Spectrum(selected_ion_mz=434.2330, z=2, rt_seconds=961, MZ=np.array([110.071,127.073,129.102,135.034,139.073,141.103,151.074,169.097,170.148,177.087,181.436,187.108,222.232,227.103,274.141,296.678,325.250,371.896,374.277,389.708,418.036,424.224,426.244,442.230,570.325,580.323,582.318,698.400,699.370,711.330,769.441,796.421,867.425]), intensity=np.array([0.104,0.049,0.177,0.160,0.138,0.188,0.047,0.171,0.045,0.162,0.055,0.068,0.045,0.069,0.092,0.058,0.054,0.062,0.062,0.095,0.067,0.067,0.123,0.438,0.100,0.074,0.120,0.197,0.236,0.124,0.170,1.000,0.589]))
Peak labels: 141.103 -> a2, 169.097 -> b2, 187.108 -> y2, 227.103 -> int(PE), 389.708 -> b8 2+, 424.224 -> y5-H2O, 442.230 -> y5, 570.325 -> y6, 699.370 -> y7, 796.421 -> y8
Top hit: APEKPSAPA 0.99
Cleavages seen: 6 of 8; Protein's organism: Homo sapiens; Stretches of unproven order: P5-A7

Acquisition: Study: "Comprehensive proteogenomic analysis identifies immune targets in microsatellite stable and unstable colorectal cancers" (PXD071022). The origin of the sample is Homo sapiens. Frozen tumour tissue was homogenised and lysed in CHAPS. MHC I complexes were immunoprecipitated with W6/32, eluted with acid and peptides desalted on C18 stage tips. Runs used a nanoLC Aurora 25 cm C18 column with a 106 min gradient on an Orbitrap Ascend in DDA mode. Keep in mind that nobody digested this sample with a protease before measuring it. Spectra from Orbitrap Ascend.